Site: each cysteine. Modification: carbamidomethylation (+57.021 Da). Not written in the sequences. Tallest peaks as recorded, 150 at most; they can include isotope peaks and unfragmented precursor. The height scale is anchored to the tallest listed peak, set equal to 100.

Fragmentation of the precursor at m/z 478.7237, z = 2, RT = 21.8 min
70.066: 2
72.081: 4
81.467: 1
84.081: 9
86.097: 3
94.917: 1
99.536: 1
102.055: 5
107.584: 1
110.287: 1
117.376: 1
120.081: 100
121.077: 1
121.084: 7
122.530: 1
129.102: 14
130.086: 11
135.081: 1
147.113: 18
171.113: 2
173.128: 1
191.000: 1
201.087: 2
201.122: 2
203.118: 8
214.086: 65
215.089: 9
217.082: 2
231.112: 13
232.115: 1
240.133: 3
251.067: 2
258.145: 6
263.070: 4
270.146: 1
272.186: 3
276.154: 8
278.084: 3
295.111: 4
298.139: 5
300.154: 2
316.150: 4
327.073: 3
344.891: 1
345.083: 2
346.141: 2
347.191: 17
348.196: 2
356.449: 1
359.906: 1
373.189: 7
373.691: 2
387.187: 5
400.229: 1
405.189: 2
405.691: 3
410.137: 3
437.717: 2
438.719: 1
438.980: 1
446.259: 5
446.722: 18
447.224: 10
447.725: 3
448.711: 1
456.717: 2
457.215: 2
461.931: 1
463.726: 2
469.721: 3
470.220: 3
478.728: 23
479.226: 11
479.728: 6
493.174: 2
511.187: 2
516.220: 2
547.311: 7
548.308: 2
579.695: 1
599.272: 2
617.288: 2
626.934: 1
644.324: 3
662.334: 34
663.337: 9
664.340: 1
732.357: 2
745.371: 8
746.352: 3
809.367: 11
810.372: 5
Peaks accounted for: imm. F 120.081, y6 662.334, parent-CH4SO++ 446.722, y1 147.113, y3 347.191, y1-H2O 129.102, b2-CH4SO 231.112, y1-NH3 130.086, y7 809.367, parent-CH4SO++ 13C 447.224, y6 13C 663.337, imm. K-NH3 84.081, y7-CH4SO 745.371, y2 276.154, y5 547.311, y7-CH4SO++ 373.189, imm. F 13C 121.084, y2-H2O 258.145, DTVA internal 387.187, DTV-H2O internal 298.139, y4 446.259, y7 13C 810.372, imm. E 102.055, b2 295.111, M(+15.99)D internal 263.070, imm. V 72.081, DTV internal 316.150, parent-H2O++ 13C 470.220, b3 410.137, parent-H2O++ 469.721, parent-CH4SO++ 13C2 447.725, y6-H2O 644.324, y7-CH4SO++ 13C 373.691, b6-CH4SO 617.288, AE internal 201.087, DT internal 217.082, b4 511.187, y3 13C 348.196, b3-CH4SO 346.141, y7++ 405.189, b4-H2O 493.174, VAE internal 300.154, VA internal 171.113, TV internal 201.122, y6 13C2 664.340, b2-CH4SO 13C 232.115, TV-CO internal 173.128
Sequence: FM(+15.99)DTVAEK
Confidence: 0.99
Mods: oxidation on M2; Molecular formula: C41H65N9O15S; Calculated mass: 955.4321 Da; Precursor error: +0.8 ppm; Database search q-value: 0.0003; Protein: Clusterin (Clu, Q06890); Protein positions: 429-436; Observed mass: 955.433 Da; Residues whose order the peaks leave open: none

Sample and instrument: Sample species: Mus musculus. The sample: material: cerebrospinal fluid; extract: ENRICH-iST bead enrichment. Protease: trypsin. Instrument | Q Exactive.